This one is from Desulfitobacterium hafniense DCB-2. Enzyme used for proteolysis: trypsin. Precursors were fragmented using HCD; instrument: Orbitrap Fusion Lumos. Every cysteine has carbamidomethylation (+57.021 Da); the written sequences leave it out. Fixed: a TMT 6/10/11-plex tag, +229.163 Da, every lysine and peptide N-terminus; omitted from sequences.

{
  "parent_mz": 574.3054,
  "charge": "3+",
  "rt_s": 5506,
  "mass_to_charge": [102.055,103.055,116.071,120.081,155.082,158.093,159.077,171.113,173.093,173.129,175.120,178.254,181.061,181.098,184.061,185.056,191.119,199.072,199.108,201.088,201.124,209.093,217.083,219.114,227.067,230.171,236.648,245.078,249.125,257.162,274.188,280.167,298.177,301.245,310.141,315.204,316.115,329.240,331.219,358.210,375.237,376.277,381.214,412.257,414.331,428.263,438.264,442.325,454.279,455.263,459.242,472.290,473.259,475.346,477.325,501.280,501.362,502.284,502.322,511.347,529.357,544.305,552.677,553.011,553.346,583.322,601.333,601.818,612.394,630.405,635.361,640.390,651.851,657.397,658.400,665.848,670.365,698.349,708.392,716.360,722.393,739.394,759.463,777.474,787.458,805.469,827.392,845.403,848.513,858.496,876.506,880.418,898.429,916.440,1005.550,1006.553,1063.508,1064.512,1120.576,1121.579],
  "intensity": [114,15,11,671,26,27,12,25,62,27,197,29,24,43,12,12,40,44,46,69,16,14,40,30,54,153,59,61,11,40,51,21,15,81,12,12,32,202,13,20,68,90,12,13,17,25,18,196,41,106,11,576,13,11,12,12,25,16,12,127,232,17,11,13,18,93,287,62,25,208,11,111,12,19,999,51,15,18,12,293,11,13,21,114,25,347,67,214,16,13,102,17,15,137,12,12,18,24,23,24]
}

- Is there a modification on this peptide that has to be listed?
  The answer is no.

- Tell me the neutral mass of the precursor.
  (m/z − 1.00728) × 3 = 1719.894 Da.

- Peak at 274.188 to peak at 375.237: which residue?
  Gap 101.049: threonine (T), residue mass 101.048.

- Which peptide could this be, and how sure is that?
  VLSEFAEDEPTVR [99%]

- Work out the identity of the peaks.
  imm. E at 102.055; imm. F at 120.081; y(1)-NH3 at 158.093; internal-PT-CO at 171.113; internal-AE-CO at 173.093; internal-LS-CO at 173.129; y(1) at 175.120; internal-PT-H2O at 181.098; internal-FA-CO at 191.119; internal-SE-H2O at 199.072; internal-PT at 199.108; internal-AE at 201.088; internal-LS at 201.124; internal-SE at 217.083; internal-FA at 219.114; internal-ED-H2O at 227.067; whole tag at 230.171; y(4)++ at 236.648; internal-ED at 245.078; y(2)-NH3 at 257.162; y(2) at 274.188; internal-PTV-H2O at 280.167; internal-PTV at 298.177; a(1) at 301.245; internal-AED at 316.115; b(1) at 329.240; y(3)-NH3 at 358.210; y(3) at 375.237; a(2) at 414.331; b(2) at 442.325; y(4)-H2O at 454.279; y(4)-NH3 at 455.263; y(4) at 472.290; a(3) at 501.362; b(3)-H2O at 511.347; b(3) at 529.357; y(5)-H2O at 583.322; y(5) at 601.333; a(4) at 630.405; b(4)-H2O at 640.390; b(4) at 658.400; y(6)-H2O at 698.349; y(6) at 716.360; a(5) at 777.474; b(5)-H2O at 787.458; b(5) at 805.469; y(7)-H2O at 827.392; y(7) at 845.403; a(6) at 848.513; b(6)-H2O at 858.496; b(6) at 876.506; y(8)-H2O at 898.429; y(8) at 916.440; b(7) at 1005.550; b(7) isotope at 1006.553; y(9) at 1063.508; b(8) at 1120.576; b(8) isotope at 1121.579